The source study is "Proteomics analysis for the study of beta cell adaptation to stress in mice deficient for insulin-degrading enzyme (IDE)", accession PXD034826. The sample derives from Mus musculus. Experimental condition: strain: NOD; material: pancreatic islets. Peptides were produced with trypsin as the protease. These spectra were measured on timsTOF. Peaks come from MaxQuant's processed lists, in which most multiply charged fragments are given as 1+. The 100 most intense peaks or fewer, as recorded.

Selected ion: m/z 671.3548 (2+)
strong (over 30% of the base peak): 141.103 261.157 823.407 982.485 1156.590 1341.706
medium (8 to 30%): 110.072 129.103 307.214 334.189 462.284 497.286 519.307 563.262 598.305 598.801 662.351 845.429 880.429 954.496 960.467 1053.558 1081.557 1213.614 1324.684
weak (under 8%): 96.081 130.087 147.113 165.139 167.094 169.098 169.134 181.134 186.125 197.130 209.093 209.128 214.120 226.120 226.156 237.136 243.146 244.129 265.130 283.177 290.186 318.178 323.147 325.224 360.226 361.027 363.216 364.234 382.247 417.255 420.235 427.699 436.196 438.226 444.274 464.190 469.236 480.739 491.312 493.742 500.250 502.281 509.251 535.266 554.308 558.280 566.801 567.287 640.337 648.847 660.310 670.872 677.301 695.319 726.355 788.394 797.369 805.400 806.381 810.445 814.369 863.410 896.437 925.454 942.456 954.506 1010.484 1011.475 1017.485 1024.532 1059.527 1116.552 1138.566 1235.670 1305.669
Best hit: [Carbamidomethyl]-KPVHPNDHVNK (85%) / K[Carbamidomethyl]PVHPNDHVNK (5%)
These differ only in where the modification sits.
Modifications: carbamidomethylation on the N-terminus
Molecular formula: C58H92N20O17
Calculated mass: 1340.6949 Da
Precursor mass error: +0.1 ppm
Source protein: Fumarate hydratase, mitochondrial (Fh, P97807)
Taxon: Mus musculus
Order taken from the database: N6-D7
Explained peaks for the leading candidate: 110.072 immonium H; 129.103 y1-H2O+; 130.087 y1-NH3+; 147.113 y1+; 169.134 PV-CO internal; 186.125 b1+; 197.130 PV internal; 214.120 VN internal; 237.136 VH internal; 243.146 y2-H2O+; 244.129 y2-NH3+; 261.157 y2+; 283.177 b2+; 334.189 PVH internal; 360.226 y3+; 364.234 b3-H2O+; 382.247 b3+; 464.190 HPND internal; 480.739 y8++; 491.312 a4+; 497.286 y4+; 502.281 b4-NH3+; 519.307 b4+; 563.262 PNDHV internal; 598.305 b10++; 660.310 PVHPND internal; 662.351 prec-H2O++; 677.301 PNDHVN internal; 726.355 y6+; 805.400 y7-H2O+; 806.381 y7-NH3+; 823.407 y7+; 845.429 b7+; 942.456 y8-H2O+; 954.496 a8+; 960.467 y8+; 982.485 b8+; 1053.558 a9+; 1059.527 y9+; 1081.557 b9+; 1156.590 y10+; 1341.706 prec+